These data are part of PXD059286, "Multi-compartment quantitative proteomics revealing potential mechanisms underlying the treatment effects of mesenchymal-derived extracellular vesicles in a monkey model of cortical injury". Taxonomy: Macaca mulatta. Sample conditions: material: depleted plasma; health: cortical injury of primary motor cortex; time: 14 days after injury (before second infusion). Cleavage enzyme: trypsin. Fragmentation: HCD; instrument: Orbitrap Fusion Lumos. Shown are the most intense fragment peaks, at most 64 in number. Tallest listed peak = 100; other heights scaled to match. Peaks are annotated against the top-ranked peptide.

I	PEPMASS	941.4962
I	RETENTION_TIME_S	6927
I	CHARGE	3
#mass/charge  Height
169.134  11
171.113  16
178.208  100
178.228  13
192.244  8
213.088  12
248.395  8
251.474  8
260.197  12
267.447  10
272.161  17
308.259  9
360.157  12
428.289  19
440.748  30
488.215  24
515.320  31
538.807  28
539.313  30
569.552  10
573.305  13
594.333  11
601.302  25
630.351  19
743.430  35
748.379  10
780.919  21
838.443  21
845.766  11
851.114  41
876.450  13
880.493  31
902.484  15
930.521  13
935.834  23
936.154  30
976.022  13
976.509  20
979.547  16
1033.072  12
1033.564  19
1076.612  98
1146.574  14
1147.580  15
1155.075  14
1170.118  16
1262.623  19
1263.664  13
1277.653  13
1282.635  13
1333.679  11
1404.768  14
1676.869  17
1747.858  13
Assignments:
260.197  y2
428.289  y4
515.320  y5
630.351  y6
743.430  y7
880.493  y8
440.748  y8++
979.547  y9
1076.612  y10
538.807  y10++
1404.768  y13
780.919  y15++
838.443  y16++
902.484  y17++
976.022  y18++
1170.118  y21++
851.114  y23+++
171.113  b2
272.161  b3
1262.623  b11
594.333  y11-H2O++
935.834  prec-NH3+++
213.088  PD internal
360.157  PDF internal
488.215  PDFQ internal
601.302  PDFQL internal
539.313  y10++ iso1
Rank 1: LGTPDFQLFKN(deam)GVAQEPVHLDSPAIK 95%
Calculated monoisotopic mass: 2821.4650 Da; Error: +0.6 ppm; Share of listed intensity explained: 59%; Bonds covered: 16 of 25; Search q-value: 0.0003; Observed mass: 2821.467 Da; Stretches of unproven order: L1-G2, P4-D5, F6-L8, G12-V13, A14-E16, P23-A24, I25-K26